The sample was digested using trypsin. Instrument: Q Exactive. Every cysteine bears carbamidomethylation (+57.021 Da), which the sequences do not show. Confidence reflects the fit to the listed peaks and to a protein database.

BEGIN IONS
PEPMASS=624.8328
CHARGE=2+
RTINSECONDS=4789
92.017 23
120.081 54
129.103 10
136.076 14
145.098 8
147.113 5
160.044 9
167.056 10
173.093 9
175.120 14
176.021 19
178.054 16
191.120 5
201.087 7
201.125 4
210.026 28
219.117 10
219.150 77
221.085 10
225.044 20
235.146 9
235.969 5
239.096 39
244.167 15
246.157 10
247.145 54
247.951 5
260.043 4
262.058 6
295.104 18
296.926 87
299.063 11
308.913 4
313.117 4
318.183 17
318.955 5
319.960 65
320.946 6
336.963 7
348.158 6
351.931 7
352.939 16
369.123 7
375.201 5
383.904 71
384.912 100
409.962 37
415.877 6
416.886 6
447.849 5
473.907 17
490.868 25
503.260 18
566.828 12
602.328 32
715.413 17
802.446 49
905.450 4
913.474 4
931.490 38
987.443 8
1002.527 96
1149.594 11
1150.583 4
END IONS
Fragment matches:
120.081  imm. F
175.120  y1
219.150  a2
246.157  y2
247.145  b2
318.183  b3
348.158  internal-FAE
375.201  y3
503.260  y4
602.328  y5
715.413  y6
802.446  y7
913.474  y8-H2O
931.490  y8
1002.527  y9
1149.594  y10
Shortlist:
#1 VFAESLVQEAR (confident)
PTMs: none
Elemental formula: C55H89N15O18
Mass error: +0.0 ppm
Cleavages seen: 10 of 10
Neutral mass: 1247.651 Da